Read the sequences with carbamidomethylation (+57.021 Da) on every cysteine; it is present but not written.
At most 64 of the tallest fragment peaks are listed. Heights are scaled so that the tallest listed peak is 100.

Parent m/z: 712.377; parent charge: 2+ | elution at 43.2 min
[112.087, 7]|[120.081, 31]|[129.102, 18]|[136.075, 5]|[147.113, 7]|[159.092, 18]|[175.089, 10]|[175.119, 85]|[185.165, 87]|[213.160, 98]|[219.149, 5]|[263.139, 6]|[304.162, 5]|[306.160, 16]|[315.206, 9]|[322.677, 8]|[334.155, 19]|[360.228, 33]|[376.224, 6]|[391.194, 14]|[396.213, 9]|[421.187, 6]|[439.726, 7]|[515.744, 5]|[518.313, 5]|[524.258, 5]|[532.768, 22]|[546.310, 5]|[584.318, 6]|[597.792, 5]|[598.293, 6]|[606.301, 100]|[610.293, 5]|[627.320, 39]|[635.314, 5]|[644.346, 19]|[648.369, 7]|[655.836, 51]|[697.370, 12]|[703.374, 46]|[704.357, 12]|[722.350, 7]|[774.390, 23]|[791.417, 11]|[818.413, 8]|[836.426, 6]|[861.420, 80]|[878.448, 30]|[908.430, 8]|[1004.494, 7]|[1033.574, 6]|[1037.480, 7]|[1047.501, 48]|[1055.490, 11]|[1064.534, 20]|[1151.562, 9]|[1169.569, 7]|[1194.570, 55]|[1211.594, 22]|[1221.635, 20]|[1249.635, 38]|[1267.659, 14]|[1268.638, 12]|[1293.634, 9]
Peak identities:
  175.119 y1
  304.162 y2
  391.194 y3
  644.346 y5
  322.677 y5++
  791.417 y6
  396.213 y6++
  878.448 y7
  439.726 y7++
  1064.534 y8
  532.768 y8++
  1211.594 y9
  606.301 y9++
  655.836 y10++
  213.160 b2
  360.228 b3
  546.310 b4
  1249.635 b10
  627.320 y5-NH3
  774.390 y6-NH3
  861.420 y7-NH3
  1047.501 y8-NH3
  524.258 y8-NH3++
  1194.570 y9-NH3
  597.792 y9-NH3++
  1293.634 y10-NH3
  185.165 a2
  518.313 a4
  1221.635 a10
  703.374 prec-H2O++
  306.160 int(FW-CO)
  334.155 int(FW)
  421.187 int(FWS)
  112.087 imm. R-NH3
  120.081 imm. F
  159.092 imm. W
  598.293 y9-NH3++ 13C
Best match: IVFWSFPRSER (99%)
Molecular formula: C68H98N18O16; Calculated monoisotopic mass: 1422.7408 Da; Observed mass: 1422.739 Da; Order not shown by the fragments: P7-R8

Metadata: Experimental condition: run type: standard. Fragmentation = HCD. No biological sample was used; the peptides were synthesised.